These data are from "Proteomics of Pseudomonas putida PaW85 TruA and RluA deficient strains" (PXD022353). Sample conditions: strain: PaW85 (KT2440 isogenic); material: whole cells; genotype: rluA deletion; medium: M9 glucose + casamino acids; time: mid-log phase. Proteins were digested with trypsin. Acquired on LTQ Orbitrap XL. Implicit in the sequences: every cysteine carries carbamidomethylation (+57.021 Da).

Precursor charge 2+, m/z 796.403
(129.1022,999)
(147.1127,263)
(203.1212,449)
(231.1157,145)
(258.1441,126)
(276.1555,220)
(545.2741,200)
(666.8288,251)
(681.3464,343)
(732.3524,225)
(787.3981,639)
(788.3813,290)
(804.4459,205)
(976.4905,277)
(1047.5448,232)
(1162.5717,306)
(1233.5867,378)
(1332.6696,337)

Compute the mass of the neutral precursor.
1590.791 Da = 2 × (m/z − 1.00728).

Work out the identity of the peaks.
147.1127: y1 +K, 276.1555: y2 +E, 804.4459: y7, 976.4905: y9 +GD, 1047.5448: y10 +A, 1162.5717: y11 +D, 1233.5867: y12 +A, 1332.6696: y13 +V, 666.8288: y13++, 732.3524: y14++ +M, 545.2741: b5, 129.1022: y1-H2O, 258.1441: y2-H2O, 787.3981: prec-H2O++, 203.1212: int(MV-CO), 231.1157: int(MV)

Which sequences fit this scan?
KMVADAGDKVTAEEK (99%)

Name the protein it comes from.
Chaperone protein DnaK (dnaK, Q88DU2), residues 548 to 562.

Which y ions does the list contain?
y1, y2, y7, y9, y10, y11, y12, y13 and y14.

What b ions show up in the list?
b5.